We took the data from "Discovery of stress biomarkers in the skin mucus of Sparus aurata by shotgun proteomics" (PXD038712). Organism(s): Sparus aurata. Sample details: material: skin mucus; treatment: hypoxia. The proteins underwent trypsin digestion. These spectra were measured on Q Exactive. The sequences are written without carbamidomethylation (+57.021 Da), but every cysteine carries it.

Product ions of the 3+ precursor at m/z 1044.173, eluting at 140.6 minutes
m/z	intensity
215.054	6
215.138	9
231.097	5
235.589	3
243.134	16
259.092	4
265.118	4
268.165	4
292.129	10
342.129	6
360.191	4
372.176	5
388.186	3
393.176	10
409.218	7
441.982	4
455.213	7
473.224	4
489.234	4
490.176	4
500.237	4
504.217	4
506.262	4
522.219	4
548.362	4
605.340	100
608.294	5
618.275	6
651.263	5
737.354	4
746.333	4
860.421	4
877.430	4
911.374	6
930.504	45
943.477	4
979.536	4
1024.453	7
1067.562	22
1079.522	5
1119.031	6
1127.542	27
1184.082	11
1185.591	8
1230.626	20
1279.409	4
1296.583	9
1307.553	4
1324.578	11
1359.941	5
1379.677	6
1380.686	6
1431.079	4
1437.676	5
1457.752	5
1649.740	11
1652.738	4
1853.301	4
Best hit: IEETYQLPTCSGFFNIYHPLDPVAYR (90%)
Modified residues: only the fixed ones
Chemical formula: C145H208N34O42S
Monoisotopic mass: 3129.4906 Da
Share of listed intensity explained: 67%
Observed mass: 3129.497 Da
Order not fixed by the main ion series: I1-E2, Y5-Q6, P8-F14, N15-I16, P19-D21, P22-V23, A24-R26
Peak annotations:
215.054	6	?
215.138	9	a2+
231.097	5	internal ET
235.589	3	?
243.134	16	b2+
259.092	4	internal EE
265.118	4	internal TY
268.165	4	internal PVA
292.129	10	internal YQ
342.129	6	?
360.191	4	?
372.176	5	b3+
388.186	3	?
393.176	10	internal TYQ
409.218	7	y3+
441.982	4	?
455.213	7	b4-H2O+
473.224	4	b4+
489.234	4	?
490.176	4	?
500.237	4	?
504.217	4	?
506.262	4	internal TYQL
522.219	4	internal ETYQ
548.362	4	?
605.340	100	y5+
608.294	5	?
618.275	6	b5-H2O+
651.263	5	?
737.354	4	?
746.333	4	b6-H2O+
860.421	4	?
877.430	4	b7+
911.374	6	?
930.504	45	y8+
943.477	4	?
979.536	4	?
1024.453	7	?
1067.562	22	y9+
1079.522	5	?
1119.031	6	y19-NH3++
1127.542	27	y19++
1184.082	11	y20++
1185.591	8	?
1230.626	20	y10+
1279.409	4	?
1296.583	9	?
1307.553	4	?
1324.578	11	?
1359.941	5	?
1379.677	6	?
1380.686	6	?
1431.079	4	?
1437.676	5	?
1457.752	5	y12+
1649.740	11	?
1652.738	4	?
1853.301	4	?